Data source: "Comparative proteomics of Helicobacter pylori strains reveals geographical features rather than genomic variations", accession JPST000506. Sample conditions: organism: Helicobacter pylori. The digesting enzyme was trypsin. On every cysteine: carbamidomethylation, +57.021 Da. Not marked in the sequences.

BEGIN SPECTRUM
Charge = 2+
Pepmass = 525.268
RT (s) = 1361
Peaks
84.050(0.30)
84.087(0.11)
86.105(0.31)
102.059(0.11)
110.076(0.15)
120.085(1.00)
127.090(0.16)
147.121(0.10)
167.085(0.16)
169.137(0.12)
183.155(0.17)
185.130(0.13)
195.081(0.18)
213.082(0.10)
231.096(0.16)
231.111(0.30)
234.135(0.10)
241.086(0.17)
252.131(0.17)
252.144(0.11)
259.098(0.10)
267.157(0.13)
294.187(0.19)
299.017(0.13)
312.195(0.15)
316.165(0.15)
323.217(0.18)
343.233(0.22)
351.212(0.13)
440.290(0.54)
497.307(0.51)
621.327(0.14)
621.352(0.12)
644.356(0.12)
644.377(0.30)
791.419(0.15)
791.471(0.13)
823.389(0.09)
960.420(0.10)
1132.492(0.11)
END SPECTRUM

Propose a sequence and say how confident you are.
EEFFGPPVK (confident)

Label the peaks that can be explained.
231.096 = a2+, 241.086 = b2-H2O+, 252.131 = GPP internal, 259.098 = b2+, 294.187 = PPV internal, 343.233 = y3+, 440.290 = y4+, 497.307 = y5+, 644.377 = y6+, 791.471 = y7+

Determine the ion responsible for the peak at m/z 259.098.
For m/z 259.098, the assignment is b2+: the first 2 residues (EE), charge 1+.

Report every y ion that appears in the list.
y3, y4, y5, y6 and y7.

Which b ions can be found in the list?
b2.

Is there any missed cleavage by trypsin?
No missed cleavages.